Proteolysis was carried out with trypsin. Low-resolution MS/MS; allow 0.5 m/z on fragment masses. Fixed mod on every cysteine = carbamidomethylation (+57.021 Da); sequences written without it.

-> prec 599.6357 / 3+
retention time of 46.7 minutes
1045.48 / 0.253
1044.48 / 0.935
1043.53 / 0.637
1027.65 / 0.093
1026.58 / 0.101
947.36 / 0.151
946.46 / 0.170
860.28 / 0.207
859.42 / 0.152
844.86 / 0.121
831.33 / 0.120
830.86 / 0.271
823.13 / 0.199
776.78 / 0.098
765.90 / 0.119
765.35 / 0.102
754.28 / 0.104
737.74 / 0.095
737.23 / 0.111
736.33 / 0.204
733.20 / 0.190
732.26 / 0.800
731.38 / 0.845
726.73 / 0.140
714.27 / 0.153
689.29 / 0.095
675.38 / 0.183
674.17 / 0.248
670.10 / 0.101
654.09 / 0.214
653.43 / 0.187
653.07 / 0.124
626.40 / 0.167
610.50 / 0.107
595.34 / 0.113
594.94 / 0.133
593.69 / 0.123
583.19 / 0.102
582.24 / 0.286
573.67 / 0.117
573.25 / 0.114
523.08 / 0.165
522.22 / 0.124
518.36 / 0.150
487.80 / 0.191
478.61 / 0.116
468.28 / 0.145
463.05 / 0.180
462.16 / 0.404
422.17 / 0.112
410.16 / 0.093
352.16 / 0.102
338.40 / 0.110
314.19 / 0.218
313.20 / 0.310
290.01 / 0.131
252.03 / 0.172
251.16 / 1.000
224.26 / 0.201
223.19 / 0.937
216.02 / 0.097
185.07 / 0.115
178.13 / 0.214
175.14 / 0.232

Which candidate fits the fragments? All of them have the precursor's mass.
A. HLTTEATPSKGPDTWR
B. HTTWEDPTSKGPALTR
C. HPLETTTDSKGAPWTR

Option: A; peptide: HLTTEATPSKGPDTWR. Matching b and y ions: 16 for A, 3 for B and 5 for C.

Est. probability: 99%
Fragment assignments: y1 = 175.14, y3 = 462.16, y6 = 731.38, y7 = 859.42, y8 = 946.46, y9 = 1043.53, y9^2+ = 522.22, y10^2+ = 573.25, b2 = 251.16, b3 = 352.16, b5 = 582.24, b6 = 653.43, b7-18 = 736.33, a2 = 223.19, precursor-18^3+ = 593.69, b5 13C = 583.19, b7-18 13C = 737.23